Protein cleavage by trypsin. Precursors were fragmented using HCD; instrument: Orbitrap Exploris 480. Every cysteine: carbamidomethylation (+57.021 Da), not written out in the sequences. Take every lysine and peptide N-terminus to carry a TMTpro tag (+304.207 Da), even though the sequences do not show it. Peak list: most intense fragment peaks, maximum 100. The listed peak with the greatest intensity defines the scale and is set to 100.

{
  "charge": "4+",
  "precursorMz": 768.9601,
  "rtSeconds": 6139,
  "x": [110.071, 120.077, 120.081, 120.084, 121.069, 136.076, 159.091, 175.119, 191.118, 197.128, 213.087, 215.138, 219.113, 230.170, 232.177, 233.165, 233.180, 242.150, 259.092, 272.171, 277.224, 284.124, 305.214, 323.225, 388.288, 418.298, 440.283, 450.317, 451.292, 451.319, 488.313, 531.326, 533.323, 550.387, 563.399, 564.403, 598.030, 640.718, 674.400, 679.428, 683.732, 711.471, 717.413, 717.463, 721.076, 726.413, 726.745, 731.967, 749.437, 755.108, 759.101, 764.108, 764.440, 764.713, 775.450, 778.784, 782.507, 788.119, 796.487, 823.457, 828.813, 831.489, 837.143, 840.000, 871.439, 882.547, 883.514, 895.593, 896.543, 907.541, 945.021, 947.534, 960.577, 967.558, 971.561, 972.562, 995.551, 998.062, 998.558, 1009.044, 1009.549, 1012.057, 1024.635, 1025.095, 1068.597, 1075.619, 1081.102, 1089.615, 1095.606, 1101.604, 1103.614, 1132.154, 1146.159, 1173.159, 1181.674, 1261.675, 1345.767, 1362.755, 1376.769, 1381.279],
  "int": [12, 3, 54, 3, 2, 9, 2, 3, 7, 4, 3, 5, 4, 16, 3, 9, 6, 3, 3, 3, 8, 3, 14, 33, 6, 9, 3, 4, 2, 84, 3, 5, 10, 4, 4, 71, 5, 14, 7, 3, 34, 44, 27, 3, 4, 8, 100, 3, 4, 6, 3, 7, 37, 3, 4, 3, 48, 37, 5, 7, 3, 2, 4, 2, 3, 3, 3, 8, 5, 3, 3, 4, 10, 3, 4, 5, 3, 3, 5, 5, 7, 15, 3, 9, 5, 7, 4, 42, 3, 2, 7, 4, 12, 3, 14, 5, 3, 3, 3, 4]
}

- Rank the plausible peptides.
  {"LDLERKVESLQEEIAFLK": 0.99}

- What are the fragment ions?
  m/z 451.319: y(1)
m/z 564.403: y(2)
m/z 711.471: y(3)
m/z 782.507: y(4)
m/z 895.593: y(5)
m/z 1024.635: y(6)
m/z 418.298: b(1)
m/z 533.323: b(2)
m/z 775.450: b(4)
m/z 731.967: b(7)(2+)
m/z 488.313: b(7)(3+)
m/z 796.487: b(8)(2+)
m/z 531.326: b(8)(3+)
m/z 840.000: b(9)(2+)
m/z 896.543: b(10)(2+)
m/z 598.030: b(10)(3+)
m/z 960.577: b(11)(2+)
m/z 640.718: b(11)(3+)
m/z 1025.095: b(12)(2+)
m/z 683.732: b(12)(3+)
m/z 1089.615: b(13)(2+)
m/z 726.745: b(13)(3+)
m/z 1146.159: b(14)(2+)
m/z 764.440: b(14)(3+)
m/z 1181.674: b(15)(2+)
m/z 788.119: b(15)(3+)
m/z 837.143: b(16)(3+)
m/z 831.489: b(9)-NH3(2+)
m/z 1081.102: b(13)-NH3(2+)
m/z 1173.159: b(15)-NH3(2+)
m/z 191.118: internal AF-CO
m/z 219.113: internal AF
m/z 242.150: internal LQ
m/z 259.092: internal EE
m/z 120.081: immonium F
m/z 305.214: tag ion